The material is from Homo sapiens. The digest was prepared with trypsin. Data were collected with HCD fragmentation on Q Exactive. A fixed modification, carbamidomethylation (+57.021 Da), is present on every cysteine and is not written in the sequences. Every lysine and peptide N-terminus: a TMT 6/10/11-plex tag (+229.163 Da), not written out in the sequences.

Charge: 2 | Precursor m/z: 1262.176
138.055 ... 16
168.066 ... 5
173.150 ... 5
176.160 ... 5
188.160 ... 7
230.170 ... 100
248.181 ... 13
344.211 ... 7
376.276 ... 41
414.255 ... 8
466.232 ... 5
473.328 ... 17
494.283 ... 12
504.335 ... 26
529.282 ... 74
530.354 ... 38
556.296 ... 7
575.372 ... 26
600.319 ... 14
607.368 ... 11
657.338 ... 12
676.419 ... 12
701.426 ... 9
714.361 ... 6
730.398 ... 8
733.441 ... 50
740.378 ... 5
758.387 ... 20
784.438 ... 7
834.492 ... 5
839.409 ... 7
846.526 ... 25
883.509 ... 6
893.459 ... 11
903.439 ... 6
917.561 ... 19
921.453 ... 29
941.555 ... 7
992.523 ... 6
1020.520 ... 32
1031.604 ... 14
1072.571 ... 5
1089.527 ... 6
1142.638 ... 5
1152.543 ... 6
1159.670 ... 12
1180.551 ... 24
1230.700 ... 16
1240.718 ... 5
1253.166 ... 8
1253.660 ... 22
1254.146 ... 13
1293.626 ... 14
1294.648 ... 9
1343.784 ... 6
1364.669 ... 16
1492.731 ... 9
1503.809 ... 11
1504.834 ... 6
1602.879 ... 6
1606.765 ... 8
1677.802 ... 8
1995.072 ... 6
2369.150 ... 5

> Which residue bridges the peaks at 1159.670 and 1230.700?
The distance between the peaks is 71.030, which fits the residue mass of alanine (A), 71.037.

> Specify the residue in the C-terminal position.
Lysine, written K.

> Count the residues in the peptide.
The peptide is 20 residues long.

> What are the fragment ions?
376.276 = y1 | 504.335 = y2 | 575.372 = y3 | 676.419 = y4 | 733.441 = y5 | 846.526 = y6 | 917.561 = y7 | 1031.604 = y8 | 1159.670 = y9 | 1230.700 = y10 | 1343.784 = y11 | 1503.809 = y12 | 1602.879 = y13 | 414.255 = b2 | 529.282 = b3 | 600.319 = b4 | 657.338 = b5 | 758.387 = b6 | 921.453 = b7 | 1020.520 = b8 | 1180.551 = b9 | 1293.626 = b10 | 1364.669 = b11 | 1492.731 = b12 | 1606.765 = b13 | 1677.802 = b14 | 1142.638 = y9-NH3 | 740.378 = b6-H2O | 903.439 = b7-H2O | 730.398 = a6 | 893.459 = a7 | 992.523 = a8 | 1253.166 = parent-H2O++ | 1253.660 = parent-NH3++ | 230.170 = whole tag

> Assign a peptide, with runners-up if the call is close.
PSDAGTYVCLAQNALGTAQK (high)